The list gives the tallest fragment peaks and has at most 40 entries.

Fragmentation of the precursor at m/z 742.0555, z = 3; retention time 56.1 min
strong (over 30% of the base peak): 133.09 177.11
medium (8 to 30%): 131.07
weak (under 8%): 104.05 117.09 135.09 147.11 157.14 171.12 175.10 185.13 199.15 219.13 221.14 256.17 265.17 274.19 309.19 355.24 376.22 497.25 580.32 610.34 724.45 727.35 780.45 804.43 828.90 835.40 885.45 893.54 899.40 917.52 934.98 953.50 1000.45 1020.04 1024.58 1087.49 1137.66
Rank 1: LGLPYHVIMLSTGDM(+15.99)GFSAAK, highly likely
Chemical formula: C100H158N24O29S2; Precursor error: +17.0 ppm; Bond coverage: 11 of 20; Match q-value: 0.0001; Observed mass: 2223.145 Da
Peak assignments:
104.05 → imm. M
147.11 → y1
171.12 → b2
376.22 → y4
580.32 → y6
727.35 → y7
780.45 → b7
835.40 → y9-CH4SO
893.54 → b8
899.40 → y9
1000.45 → y10
1024.58 → b9
1087.49 → y11
1137.66 → b10

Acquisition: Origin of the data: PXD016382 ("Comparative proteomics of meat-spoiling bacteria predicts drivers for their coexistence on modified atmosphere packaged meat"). The peptides come from proteins digested with trypsin. Instrument: Q Exactive HF-X, HCD.